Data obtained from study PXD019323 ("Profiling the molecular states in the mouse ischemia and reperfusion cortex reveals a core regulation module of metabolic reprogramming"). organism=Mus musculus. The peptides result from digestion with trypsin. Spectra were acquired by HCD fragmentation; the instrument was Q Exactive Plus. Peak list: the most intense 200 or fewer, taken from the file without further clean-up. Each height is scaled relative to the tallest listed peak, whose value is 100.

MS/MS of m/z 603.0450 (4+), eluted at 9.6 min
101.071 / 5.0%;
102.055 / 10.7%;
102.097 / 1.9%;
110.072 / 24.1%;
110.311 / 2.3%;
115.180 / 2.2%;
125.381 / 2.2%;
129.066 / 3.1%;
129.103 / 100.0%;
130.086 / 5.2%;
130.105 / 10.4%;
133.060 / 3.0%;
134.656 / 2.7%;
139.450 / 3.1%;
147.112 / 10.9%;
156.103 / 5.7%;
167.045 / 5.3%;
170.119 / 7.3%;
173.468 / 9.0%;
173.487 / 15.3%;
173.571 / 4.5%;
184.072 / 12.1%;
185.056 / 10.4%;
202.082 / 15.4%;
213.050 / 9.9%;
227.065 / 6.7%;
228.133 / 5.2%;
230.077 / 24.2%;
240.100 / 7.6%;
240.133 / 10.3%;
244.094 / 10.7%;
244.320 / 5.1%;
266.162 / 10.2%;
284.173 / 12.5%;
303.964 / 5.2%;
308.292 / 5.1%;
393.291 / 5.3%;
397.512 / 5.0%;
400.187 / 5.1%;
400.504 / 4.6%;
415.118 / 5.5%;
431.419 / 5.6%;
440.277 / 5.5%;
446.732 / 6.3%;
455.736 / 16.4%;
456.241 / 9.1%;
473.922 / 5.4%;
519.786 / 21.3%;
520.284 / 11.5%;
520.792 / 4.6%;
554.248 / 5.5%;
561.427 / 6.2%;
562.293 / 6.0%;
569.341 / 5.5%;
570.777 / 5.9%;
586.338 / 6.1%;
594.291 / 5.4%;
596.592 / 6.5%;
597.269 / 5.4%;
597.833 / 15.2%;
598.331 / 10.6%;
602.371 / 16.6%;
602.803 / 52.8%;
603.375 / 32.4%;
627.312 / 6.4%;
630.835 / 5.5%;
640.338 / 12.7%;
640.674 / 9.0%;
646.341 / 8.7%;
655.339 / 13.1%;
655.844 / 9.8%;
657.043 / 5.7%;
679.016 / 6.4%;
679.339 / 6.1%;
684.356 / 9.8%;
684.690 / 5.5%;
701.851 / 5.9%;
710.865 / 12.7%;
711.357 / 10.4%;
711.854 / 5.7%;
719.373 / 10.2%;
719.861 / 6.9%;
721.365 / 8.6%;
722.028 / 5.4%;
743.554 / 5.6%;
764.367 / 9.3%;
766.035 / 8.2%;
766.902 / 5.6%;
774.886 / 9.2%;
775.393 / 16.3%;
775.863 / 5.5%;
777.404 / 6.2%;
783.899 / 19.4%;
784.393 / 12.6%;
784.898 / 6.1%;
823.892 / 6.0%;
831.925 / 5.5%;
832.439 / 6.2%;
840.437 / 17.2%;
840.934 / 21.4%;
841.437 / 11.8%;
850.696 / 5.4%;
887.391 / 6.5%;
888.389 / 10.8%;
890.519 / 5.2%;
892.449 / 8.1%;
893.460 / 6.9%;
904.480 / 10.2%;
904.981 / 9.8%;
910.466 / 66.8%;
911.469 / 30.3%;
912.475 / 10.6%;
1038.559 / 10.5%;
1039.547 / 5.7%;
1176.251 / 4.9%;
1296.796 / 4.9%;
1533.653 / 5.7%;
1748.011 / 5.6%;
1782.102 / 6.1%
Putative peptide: NDEDQKIEQDGVKPEDK[+86.0368]AHK
Estimated probability: 0.90
PTMs: hydroxyisobutyrylation on K17; Precursor error: +2.2 ppm; Cleavages seen: 13 of 19; Protein's organism: Mus musculus; Observed mass: 2408.151 Da; Order not shown by the fragments: N1-D2, E3-Q5, G11-V12, P14-E15, K17-A18
Interpreted peaks: 101.071 (Imm-Q) | 102.055 (Imm-E) | 110.072 (Imm-H) | 129.103 (y1-H2O) | 130.086 (y1-NH3) | 130.105 (y1-H2O isotope) | 147.112 (y1) | 202.082 (a2) | 213.050 (b2-NH3) | 230.077 (b2) | 244.094 (internal DQ) | 266.162 (y2-H2O) | 284.173 (y2) | 400.187 (internal QDGV) | 446.732 (y7-H2O++) | 455.736 (y7++) | 456.241 (y7++ isotope) | 519.786 (y8++) | 520.284 (y8++ isotope) | 569.341 (y4) | 597.833 (y10++) | 598.331 (y10++ isotope) | 646.341 (y11-H2O++) | 655.339 (y11++) | 655.844 (y11++ isotope) | 684.356 (y5) | 710.865 (y12-NH3++) | 719.373 (y12++) | 774.886 (y13-H2O++) | 775.393 (y13-NH3++) | 783.899 (y13++) | 784.393 (y13++ isotope) | 784.898 (y13++ 2nd isotope) | 831.925 (y14-NH3++) | 840.437 (y14++) | 840.934 (y14++ isotope) | 841.437 (y14++ 2nd isotope) | 892.449 (y7-H2O) | 893.460 (y7-H2O isotope) | 904.480 (y15++) | 904.981 (y15++ isotope) | 910.466 (y7) | 911.469 (y7 isotope) | 912.475 (y7 2nd isotope) | 1038.559 (y8)